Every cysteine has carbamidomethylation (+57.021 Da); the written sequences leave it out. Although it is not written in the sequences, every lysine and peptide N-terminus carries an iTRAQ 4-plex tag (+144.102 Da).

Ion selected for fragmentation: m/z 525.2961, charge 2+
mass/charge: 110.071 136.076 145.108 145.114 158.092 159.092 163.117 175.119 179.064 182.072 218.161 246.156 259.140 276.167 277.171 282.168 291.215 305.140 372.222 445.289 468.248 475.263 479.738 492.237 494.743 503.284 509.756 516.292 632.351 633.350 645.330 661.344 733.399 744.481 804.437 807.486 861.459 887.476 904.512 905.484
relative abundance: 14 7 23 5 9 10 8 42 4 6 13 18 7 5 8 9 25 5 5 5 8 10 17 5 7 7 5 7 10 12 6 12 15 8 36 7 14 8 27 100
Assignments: 175.119 is y1+ +R, 276.167 is y2+ +T, 632.351 is y5+ +GWL, 733.399 is y6+ +T, 804.437 is y7+ +A, 246.156 is b1+ +T, 475.263 is b4+ +ATG, 661.344 is b5+ +W, 158.092 is y1-NH3+, 259.140 is y2-NH3+, 372.222 is y3-NH3+, 218.161 is a1+, 633.350 is a5+, 516.292 is precursor-H2O++, 159.092 is W immonium, 145.108 is intact tag
Top candidate: TATGWLTR
Confidence in the match: high, 99%
Molecular formula: C44[13C]3H76N13[15N]O13; Monoisotopic mass: 1048.5787 Da; Precursor mass error: -1.0 ppm; Explained intensity: 43%; Backbone bonds with an ion: 7 of 7; Source protein: SAYSvFN domain-containing protein 1 (Saysd1, Q8K190); Protein positions: 44-51; Measured neutral mass: 1048.578 Da

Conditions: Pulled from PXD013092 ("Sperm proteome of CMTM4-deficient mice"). The sample analysed here came from Mus musculus. Recorded for this sample: material: sperm; itraq mix: Cmtm4 knockout and wild type. The digest was prepared with trypsin. The measurements were made on Q Exactive.